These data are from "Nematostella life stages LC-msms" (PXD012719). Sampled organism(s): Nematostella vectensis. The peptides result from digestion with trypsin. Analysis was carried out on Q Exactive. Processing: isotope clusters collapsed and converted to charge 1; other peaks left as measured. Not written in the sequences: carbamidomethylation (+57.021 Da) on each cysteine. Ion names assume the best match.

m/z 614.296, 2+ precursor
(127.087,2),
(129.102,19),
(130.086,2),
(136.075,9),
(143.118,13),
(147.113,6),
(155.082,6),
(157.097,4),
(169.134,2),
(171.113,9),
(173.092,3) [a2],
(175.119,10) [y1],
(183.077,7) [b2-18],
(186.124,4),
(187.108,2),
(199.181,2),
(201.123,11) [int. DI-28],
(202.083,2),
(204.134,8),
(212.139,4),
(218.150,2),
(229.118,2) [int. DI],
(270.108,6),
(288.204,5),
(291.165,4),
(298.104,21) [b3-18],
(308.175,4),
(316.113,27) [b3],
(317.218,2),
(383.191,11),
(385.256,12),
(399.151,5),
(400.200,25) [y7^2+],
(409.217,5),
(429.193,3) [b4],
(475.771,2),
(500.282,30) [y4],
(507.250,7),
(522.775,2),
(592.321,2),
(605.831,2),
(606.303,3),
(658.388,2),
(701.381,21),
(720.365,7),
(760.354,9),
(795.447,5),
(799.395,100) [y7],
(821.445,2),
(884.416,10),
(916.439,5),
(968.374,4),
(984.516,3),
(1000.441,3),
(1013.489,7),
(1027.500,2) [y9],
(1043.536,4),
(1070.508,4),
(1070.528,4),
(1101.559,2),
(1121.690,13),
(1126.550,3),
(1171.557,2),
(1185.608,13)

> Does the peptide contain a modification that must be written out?
Negative.

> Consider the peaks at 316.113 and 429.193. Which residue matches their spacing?
A gap of 113.080 fits leucine or isoleucine (L/I), residue mass 113.084.

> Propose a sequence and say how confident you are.
EADIPSDPVER
Posterior probability: 99%

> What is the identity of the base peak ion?
The peak at m/z 799.395 comes from y7, that is, the last 7 residues (PSDPVER), charge 1+.

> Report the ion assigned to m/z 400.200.
m/z: 400.200 | Ion: y7^2+ | Description: the last 7 residues (PSDPVER), charge 2+

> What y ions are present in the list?
y1, y4, y7 and y9.

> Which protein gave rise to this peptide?
lactoylglutathione lyase (NEMVEDRAFT_v1g236995, A7S7N5), residues 70 to 80.